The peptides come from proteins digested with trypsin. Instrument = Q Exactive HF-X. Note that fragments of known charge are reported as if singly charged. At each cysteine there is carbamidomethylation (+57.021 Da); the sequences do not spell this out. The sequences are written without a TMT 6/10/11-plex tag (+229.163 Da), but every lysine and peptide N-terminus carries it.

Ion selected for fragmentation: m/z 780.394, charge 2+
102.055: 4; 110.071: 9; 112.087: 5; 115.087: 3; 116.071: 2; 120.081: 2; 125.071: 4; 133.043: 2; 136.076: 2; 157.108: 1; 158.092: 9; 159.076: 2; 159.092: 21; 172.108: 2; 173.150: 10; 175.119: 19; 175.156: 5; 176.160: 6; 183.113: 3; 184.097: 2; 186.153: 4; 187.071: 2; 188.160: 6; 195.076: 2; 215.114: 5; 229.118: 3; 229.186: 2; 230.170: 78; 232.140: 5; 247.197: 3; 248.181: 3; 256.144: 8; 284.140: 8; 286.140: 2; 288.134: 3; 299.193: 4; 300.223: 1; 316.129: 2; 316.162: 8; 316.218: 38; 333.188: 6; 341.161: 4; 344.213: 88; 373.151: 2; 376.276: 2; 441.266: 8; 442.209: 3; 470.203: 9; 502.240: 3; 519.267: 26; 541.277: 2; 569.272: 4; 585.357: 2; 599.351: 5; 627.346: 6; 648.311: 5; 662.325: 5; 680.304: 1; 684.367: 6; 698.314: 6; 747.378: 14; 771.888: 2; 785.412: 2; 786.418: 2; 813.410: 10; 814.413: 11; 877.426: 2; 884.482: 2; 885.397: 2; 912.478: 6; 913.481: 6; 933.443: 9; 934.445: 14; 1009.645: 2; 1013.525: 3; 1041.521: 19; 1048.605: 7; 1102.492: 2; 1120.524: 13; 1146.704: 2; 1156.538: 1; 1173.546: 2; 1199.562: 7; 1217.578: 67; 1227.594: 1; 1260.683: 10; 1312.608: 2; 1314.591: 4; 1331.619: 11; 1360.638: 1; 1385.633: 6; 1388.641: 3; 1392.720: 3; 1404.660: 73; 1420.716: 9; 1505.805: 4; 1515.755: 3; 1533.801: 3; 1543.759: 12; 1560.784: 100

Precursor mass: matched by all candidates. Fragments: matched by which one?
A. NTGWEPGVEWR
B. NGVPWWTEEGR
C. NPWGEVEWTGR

Answer: C, NPWGEVEWTGR. Per candidate, the matched b and y ions number 2 for A, 3 for B and 15 for C.

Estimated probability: 99%
Interpreted peaks:
- 102.055: Imm-E
- 112.087: Imm-R-NH3
- 157.108: y1-H2O
- 158.092: y1-NH3
- 159.092: Imm-W
- 175.119: y1
- 215.114: y2-NH3
- 230.170: tag ion
- 232.140: y2
- 286.140: GEV internal
- 316.162: y3-NH3
- 316.218: a1
- 333.188: y3
- 341.161: PWG internal
- 344.213: b1
- 373.151: WGE internal
- 441.266: b2
- 470.203: PWGE internal
- 502.240: y4-NH3
- 519.267: y4
- 569.272: PWGEV internal
- 599.351: a3
- 627.346: b3
- 648.311: y5
- 684.367: b4
- 698.314: PWGEVE internal
- 747.378: y6
- 771.888: precursor-NH3 2+
- 785.412: a5
- 813.410: b5
- 884.482: a6
- 912.478: b6
- 913.481: b6 13C
- 933.443: y8
- 1013.525: a7
- 1041.521: b7
- 1102.492: y9-NH3
- 1227.594: b8